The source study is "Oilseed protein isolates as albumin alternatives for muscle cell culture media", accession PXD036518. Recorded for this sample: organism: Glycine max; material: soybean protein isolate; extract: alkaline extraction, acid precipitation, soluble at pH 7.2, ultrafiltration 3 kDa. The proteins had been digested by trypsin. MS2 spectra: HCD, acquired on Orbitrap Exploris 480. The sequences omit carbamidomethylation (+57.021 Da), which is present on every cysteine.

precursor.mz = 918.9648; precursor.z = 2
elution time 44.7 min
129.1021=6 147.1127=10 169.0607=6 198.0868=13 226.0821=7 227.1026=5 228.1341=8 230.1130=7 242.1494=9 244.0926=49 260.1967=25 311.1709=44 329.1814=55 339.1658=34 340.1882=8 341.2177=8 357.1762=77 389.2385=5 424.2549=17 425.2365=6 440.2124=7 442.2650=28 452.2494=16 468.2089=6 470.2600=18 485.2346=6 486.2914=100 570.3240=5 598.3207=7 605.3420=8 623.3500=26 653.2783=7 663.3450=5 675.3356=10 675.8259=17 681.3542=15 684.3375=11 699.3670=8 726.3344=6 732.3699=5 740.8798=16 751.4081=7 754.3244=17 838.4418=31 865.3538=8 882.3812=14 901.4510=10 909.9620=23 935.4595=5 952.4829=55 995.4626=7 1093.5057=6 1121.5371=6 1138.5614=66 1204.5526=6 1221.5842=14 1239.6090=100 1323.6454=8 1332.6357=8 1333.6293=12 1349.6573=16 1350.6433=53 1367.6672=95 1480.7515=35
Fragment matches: y1 +K = 147.1127; y2 +L = 260.1967; y3 +E = 389.2385; y4 +P = 486.2914; y5 +H = 623.3500; y6 +Q = 751.4081; y7 +S = 838.4418; y8 +N = 952.4829; y9 +W = 1138.5614; y10 +T = 1239.6090; y11 +Q = 1367.6672; y11^2 = 684.3375; y12 +I = 1480.7515; y12^2 = 740.8798; b3 +EGG = 244.0926; b4 +L = 357.1762; b5 +I = 470.2600; b6 +Q = 598.3207; b7 +T = 699.3670; y1-18 = 129.1021; y5-18 = 605.3420; y8-17 = 935.4595; y9-17 = 1121.5371; y11-18 = 1349.6573; y11-17 = 1350.6433; y11-18^2 = 675.3356; y11-17^2 = 675.8259; y12-17^2 = 732.3699; b2-18 = 169.0607; b3-18 = 226.0821; b4-18 = 339.1658; b5-18 = 452.2494; b7-18 = 681.3542; b12-18 = 1333.6293; a4 = 329.1814; a5 = 442.2650; a6 = 570.3240; precursor-18^2 = 909.9620; internal PE = 227.1026; internal GGL = 228.1341; internal QT = 230.1130; internal IQ = 242.1494; internal PEL = 340.1882; internal GGLI = 341.2177
First choice: EGGLIQTWNSQHPELK
Probability: 99%
Calculated monoisotopic mass: 1835.9166 Da
Error: -0.9 ppm
Matched intensity: 84%
Species: Glycine max
Neutral mass: 1835.915 Da
Cleavage: one end was not made by the enzyme